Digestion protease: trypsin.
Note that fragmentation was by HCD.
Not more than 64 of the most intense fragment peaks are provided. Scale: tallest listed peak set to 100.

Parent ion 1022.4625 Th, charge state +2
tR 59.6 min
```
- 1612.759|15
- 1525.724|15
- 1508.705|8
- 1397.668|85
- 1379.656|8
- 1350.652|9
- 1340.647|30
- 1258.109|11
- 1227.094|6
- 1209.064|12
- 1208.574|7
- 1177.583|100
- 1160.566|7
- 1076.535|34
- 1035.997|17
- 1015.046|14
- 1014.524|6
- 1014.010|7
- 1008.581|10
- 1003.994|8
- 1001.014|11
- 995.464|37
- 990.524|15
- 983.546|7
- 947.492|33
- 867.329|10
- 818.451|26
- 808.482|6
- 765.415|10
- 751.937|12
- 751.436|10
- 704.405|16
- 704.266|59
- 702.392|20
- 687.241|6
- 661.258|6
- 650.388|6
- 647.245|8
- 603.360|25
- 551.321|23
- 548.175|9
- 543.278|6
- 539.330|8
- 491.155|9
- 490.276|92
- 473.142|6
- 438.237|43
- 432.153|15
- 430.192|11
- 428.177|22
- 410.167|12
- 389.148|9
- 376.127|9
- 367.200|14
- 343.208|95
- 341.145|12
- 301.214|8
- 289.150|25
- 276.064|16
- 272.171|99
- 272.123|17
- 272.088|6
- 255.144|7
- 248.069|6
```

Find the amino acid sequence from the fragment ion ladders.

Precursor m/z 1022.4625 at 2+ works out to 2042.910 Da neutral mass.

From the C-terminus, the y series, with water plus one proton (19.018) as its origin:
y2 272.171: +253.153 = a gap, perhaps P + R
y3 343.208: +71.037 = A
y4 490.276: +147.068 = F
y5 603.360: +113.084 = L/I
y6 704.405: +101.045 = T
y7 818.451: +114.046 = N
y8 947.492: +129.041 = E
y9 1076.535: +129.043 = E
y10 1177.583: +101.048 = T
y11 1340.647: +163.064 = Y
y12 1397.668: +57.021 = G
y13 1525.724: +128.056 = Q
y14 1612.759: +87.035 = S
Interval from the last y ion to the full peptide (MH+): 431.16 = a stretch that the mass alone does not identify

b ions, from the N-terminus, starting at a proton (1.007):
b2 272.123: +271.116 = a gap, perhaps D + R
b3 432.153: +160.030 = C(+57.02)
b5 647.245: +215.092 = a gap, perhaps N + T, or Q + S
b6 704.266: +57.021 = G
b7 867.329: +163.063 = Y

That gives [271.116 Da]C[+57.0215]SQGYTEENTLFA[253.153 Da]; these steps do not settle the rest. L stands for leucine or isoleucine, which have the same mass.

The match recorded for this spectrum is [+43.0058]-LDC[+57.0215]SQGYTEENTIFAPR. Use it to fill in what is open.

The gap of 271.116 is [+43.0058]-LD, calculated 271.117.
The gap of 253.153 is PR, calculated 253.154.
Whole peptide: calculated 2042.900 Da, measured 2042.910.

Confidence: 0.99
Matched peaks:
C[+57.0215]S internal	248.069
y2-17	255.144
b2	272.123
y2	272.171
DC[+57.0215] internal	276.064
y3	343.208
C[+57.0215]SQ internal	376.127
b3	432.153
y4	490.276
DC[+57.0215]SQ internal	491.155
y5	603.360
b5	647.245
b6-17	687.241
b6	704.266
y6	704.405
y7	818.451
b7	867.329
y8	947.492
y9	1076.535
y10-17	1160.566
y10	1177.583
y11	1340.647
y12-18	1379.656
y12	1397.668
y13-17	1508.705
y13	1525.724
y14	1612.759